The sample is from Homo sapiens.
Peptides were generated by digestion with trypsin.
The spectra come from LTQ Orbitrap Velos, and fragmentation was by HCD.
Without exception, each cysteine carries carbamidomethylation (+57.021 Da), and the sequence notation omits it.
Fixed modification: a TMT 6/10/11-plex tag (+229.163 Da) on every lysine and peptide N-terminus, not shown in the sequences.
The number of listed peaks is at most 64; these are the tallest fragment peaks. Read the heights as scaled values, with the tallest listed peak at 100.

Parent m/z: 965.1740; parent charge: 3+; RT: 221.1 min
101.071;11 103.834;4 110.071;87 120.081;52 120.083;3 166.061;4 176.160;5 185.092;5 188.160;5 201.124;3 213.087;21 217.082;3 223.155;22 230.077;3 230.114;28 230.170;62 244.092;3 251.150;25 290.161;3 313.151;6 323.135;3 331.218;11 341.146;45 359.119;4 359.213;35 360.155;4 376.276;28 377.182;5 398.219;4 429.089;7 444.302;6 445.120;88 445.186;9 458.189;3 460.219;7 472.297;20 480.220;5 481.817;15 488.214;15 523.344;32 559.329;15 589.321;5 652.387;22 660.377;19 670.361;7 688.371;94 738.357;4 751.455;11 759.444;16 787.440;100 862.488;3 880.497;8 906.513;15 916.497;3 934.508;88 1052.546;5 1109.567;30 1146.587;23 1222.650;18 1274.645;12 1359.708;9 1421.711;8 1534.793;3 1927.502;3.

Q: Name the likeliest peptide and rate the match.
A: EISEVFPDQFIHLGGDEVEFK (near certain, 99%)

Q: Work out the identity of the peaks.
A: 787.440: b_5 | 688.371: b_4 | 934.508: b_6 | 110.071: immonium H | 230.170: whole tag | 120.081: immonium F | 341.146: int. PDQ | 359.213: b_1 | 523.344: y_2 | 1109.567: y_8 | 376.276: y_1 | 251.150: int. IH | 1146.587: b_8 | 652.387: y_3 | 223.155: int. IH-28 | 213.087: int. PD | 472.297: b_2 | 660.377: a_4 | 1222.650: y_9 | 759.444: a_5 | 906.513: a_6 | 488.214: int. FPDQ | 559.329: b_3 | 1274.645: b_9 | 331.218: a_1 | 751.455: y_4 | 101.071: immonium Q | 1359.708: y_10 | 1421.711: b_10 | 880.497: y_5 | 670.361: b_4-18 | 444.302: a_2 | 1052.546: y_7 | 185.092: int. PD-28 | 360.155: int. FPD | 398.219: int. FIH | 738.357: int. PDQFIH | 359.119: int. GGDE | 217.082: int. SE | 244.092: int. DQ | 916.497: b_6-18 | 862.488: y_5-18 | 201.124: int. IS | 230.077: int. GGD | 1534.793: b_11

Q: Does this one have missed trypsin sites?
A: No missed cleavages.

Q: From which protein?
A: Beta-hexosaminidase subunit beta (HEXB, P07686), residues 339 to 359.

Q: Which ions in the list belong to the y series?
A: y1, y2, y3, y4, y5, y7, y8, y9 and y10.

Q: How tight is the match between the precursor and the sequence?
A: Compared with the calculated m/z (965.1723), the error amounts to +1.7 ppm.